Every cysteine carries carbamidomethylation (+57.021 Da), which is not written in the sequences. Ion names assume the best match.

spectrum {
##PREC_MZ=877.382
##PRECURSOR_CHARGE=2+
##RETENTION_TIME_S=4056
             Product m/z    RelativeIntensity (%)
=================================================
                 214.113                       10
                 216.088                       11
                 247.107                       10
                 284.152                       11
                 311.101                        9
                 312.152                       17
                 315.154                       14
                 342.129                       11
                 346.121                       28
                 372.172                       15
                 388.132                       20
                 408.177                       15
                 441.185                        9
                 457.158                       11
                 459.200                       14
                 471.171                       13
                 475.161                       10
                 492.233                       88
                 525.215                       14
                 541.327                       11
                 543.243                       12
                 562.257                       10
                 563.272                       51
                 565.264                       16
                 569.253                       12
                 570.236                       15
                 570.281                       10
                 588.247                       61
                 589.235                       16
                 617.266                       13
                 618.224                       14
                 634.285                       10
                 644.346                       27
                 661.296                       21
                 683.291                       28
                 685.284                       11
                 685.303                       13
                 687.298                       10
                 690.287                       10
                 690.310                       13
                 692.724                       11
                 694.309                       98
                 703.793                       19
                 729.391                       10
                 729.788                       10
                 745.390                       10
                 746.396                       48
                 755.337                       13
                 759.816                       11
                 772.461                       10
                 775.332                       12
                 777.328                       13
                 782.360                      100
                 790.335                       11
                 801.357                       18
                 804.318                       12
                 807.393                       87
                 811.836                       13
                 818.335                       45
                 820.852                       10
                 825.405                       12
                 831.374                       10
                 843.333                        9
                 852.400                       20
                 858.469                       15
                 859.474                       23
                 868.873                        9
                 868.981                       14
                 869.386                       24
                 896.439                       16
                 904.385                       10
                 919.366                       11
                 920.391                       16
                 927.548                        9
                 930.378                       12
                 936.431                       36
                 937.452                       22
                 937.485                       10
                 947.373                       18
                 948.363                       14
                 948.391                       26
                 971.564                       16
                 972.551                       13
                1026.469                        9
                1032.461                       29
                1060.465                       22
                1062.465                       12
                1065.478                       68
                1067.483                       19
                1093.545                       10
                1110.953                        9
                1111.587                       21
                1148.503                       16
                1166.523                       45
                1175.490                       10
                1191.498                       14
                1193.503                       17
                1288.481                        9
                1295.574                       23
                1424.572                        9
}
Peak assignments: y3 at 492.233, y4 at 563.272, y5 at 694.309, y6 at 807.393, y7 at 936.431, y8 at 1065.478, y9 at 1166.523, y10 at 1295.574, y12 2+ at 777.328, y13 2+ at 820.852, b4 at 459.200, b5 at 588.247, b7 at 818.335, b8 at 947.373, b9 at 1060.465, b10 at 1191.498, y9-H2O at 1148.503, y11-H2O 2+ at 703.793, y13-H2O 2+ at 811.836, b3-H2O at 312.152, b5-H2O at 570.236, a7 at 790.335, a9 at 1032.461, prec-NH3 2+ at 868.873, SEE internal at 346.121, EEL internal at 372.172, EEE internal at 388.132, SEEE internal at 475.161
Candidate: LSEEETEELMAWMR (confidence 99%)
Modified residues: none
Formula: C74H116N18O27S2
Calculated mass: 1752.7699 Da
Matched intensity: 45%
Bond coverage: 10 of 13
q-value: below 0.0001
Order not fixed by the main ion series: W12-R14

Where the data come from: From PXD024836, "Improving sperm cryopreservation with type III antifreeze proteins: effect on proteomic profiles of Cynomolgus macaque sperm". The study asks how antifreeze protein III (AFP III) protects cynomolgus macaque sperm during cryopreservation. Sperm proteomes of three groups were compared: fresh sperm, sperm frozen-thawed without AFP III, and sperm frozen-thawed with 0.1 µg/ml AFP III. Sample conditions: organism: Macaca fascicularis; material: sperm. The protein sample was treated with trypsin for digestion. Analysis was carried out on timsTOF Pro.